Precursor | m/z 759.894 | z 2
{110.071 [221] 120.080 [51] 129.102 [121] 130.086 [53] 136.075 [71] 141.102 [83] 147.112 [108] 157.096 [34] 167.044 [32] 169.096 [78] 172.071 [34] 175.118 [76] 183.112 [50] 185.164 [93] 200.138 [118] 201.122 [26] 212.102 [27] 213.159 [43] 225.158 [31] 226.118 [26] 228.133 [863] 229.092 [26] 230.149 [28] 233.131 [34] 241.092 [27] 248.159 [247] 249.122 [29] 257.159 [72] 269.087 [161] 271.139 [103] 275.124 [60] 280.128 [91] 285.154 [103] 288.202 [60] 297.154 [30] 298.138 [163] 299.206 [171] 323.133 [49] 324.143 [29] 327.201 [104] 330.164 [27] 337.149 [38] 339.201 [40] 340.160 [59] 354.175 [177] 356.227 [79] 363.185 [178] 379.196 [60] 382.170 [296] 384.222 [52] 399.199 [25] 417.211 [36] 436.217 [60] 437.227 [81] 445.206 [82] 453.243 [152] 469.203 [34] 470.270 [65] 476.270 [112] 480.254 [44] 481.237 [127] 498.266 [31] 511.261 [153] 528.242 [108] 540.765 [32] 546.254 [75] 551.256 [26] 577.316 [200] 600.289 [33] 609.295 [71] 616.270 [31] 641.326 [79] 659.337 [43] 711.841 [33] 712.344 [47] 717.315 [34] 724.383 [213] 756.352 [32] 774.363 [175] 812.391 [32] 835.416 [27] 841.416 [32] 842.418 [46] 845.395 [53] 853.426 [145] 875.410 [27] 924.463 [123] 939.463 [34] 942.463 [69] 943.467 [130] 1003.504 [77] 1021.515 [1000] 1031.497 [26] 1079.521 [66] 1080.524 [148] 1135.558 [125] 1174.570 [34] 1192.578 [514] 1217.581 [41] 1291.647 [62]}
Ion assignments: y1 147.112, y2 248.159, y3 363.185, y4 476.270, y5 577.316, y6 724.383, y7 853.426, y8 924.463, y9 1021.515, y9++ 511.261, y10 1135.558, y11 1192.578, y12 1291.647, b3 228.133, b4 327.201, b5 384.222, b6 498.266, b10 942.463, y1-H2O 129.102, y1-NH3 130.086, y2-H2O 230.149, y7-H2O 835.416, y9-H2O 1003.504, y11-H2O 1174.570, b6-H2O 480.254, b6-NH3 481.237, a3 200.138, a4 299.206, a5 356.227, a6 470.270, PA-CO internal 141.102, VG internal 157.096, PA internal 169.096, GN internal 172.071, LV-CO internal 185.164, NP internal 212.102, LV internal 213.159, FT internal 249.122, VGN internal 271.139, PAE-H2O internal 280.128, PAE internal 298.138, TID internal 330.164, GNPA internal 340.160, PAEF internal 445.206, PAEFT internal 546.254, PAEFTI internal 659.337, immonium F 120.080
Likeliest peptide: GGLVGNPAEFTIDTK, 0.99
Mods: none; Matched intensity: 64%; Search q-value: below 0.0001; Protein's organism: Sparus aurata; Precursor neutral mass: 1517.773 Da; Order not fixed by the main ion series: G1-L3

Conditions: Organism: Sparus aurata. Sample conditions: material: skin mucus; treatment: hypoxia. Digestion was done with trypsin. Instrument of acquisition: Q Exactive.